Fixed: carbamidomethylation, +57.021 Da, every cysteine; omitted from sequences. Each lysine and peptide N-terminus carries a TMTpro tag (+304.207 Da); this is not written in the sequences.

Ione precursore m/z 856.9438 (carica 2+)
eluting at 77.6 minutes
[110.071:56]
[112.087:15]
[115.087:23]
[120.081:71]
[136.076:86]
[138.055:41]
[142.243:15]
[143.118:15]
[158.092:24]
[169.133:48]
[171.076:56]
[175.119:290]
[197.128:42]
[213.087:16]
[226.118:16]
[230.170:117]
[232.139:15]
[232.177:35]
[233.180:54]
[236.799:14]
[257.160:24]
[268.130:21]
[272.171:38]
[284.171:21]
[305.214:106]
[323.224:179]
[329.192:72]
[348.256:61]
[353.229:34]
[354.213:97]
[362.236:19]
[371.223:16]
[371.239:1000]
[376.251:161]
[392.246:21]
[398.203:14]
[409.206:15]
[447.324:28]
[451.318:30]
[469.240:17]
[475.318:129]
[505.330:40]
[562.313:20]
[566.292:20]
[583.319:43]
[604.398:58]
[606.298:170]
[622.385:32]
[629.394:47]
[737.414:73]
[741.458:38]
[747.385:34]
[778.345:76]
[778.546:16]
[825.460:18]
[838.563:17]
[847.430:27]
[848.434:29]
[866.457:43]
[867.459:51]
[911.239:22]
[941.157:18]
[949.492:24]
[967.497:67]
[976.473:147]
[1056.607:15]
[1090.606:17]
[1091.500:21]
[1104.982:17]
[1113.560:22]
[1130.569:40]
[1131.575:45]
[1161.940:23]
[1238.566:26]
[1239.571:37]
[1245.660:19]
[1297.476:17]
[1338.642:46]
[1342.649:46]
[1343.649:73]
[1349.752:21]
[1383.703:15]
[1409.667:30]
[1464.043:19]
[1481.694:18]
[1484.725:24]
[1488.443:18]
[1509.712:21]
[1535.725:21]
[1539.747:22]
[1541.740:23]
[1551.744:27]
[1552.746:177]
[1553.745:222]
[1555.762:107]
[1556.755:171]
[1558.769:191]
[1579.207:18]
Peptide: AVFDETYPDPVR
Match probability: 99%
Not ruled out: none in contention
Mods: only the fixed ones
Theoretical neutral mass: 1711.8742 Da
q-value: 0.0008
Species: Homo sapiens
Neutral mass: 1711.873 Da
Labelled peaks:
ion	m/z
y3	371.24
y1	175.12
b1	376.25
y8	976.47
b2	475.32
whole tag	305.21
y3-NH3	354.21
imm(Y)	136.08
b9 isotope	1343.65
b4	737.41
imm(F)	120.08
b6	967.50
a1	348.26
int PV-CO	169.13
b9	1342.65
b7 isotope	1131.58
y5	583.32
b5	866.46
int PV	197.13
b7	1130.57
y10 isotope	1239.57
y3-H2O	353.23
b3	622.39
prec-NH3²⁺	848.43
a2	447.32
y7	847.43
y10	1238.57
y2-NH3	257.16
b6-H2O	949.49
y1-NH3	158.09
y9	1091.50
y5-NH3	566.29
y4-NH3	469.24
int PD	213.09
imm(R-NH3)	112.09
int PDPV	409.21

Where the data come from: Species: Homo sapiens. Proteins were subjected to digestion with trypsin. The measurements used Orbitrap Exploris 480 as the mass spectrometer and HCD for fragmentation.